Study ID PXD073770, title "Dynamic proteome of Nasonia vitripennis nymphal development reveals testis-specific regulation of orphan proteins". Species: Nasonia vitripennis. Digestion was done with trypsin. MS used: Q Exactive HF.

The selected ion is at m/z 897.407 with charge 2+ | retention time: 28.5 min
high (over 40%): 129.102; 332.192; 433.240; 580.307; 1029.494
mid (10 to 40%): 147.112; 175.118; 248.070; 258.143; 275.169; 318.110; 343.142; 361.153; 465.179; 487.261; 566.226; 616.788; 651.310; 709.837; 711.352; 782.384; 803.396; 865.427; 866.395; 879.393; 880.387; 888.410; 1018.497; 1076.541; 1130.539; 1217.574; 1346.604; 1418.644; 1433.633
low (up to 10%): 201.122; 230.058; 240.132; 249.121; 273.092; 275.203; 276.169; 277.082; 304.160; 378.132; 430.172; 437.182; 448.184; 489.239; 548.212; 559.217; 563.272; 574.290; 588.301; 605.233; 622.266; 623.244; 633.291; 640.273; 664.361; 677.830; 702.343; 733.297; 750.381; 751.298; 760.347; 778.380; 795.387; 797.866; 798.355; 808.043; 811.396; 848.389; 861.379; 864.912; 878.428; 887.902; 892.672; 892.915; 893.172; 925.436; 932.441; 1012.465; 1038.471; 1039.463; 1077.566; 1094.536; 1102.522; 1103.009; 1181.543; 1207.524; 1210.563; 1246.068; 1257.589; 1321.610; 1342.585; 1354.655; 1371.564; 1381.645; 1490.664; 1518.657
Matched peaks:
* 175.118 = y1 +R
* 276.169 = y2 +T
* 487.261 = y4 +PN
* 588.301 = y5 +T
* 702.343 = y6 +N
* 803.396 = y7 +T
* 932.441 = y8 +E
* 1029.494 = y9 +P
* 1130.539 = y10 +T
* 1217.574 = y11 +S
* 1346.604 = y12 +E
* 1433.633 = y13 +S
* 248.070 = b2 +C[Carbamidomethyl]S
* 361.153 = b3 +L
* 448.184 = b4 +S
* 1518.657 = b14
* 1012.465 = y9-NH3
* 230.058 = b2-H2O
* 343.142 = b3-H2O
* 430.172 = b4-H2O
* 559.217 = b5-H2O
* 888.410 = precursor-H2O 2+
Assignment: C[Carbamidomethyl]SLSESTPETNTPNTR
Confidence: 90%
Runners-up: -
Mods: carbamidomethylation on C1 | Calculated mass: 1792.7898 Da | Intensity explained: 31% | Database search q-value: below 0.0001 | Observed mass: 1792.799 Da | Stretches of unproven order: C1-S2, P13-N14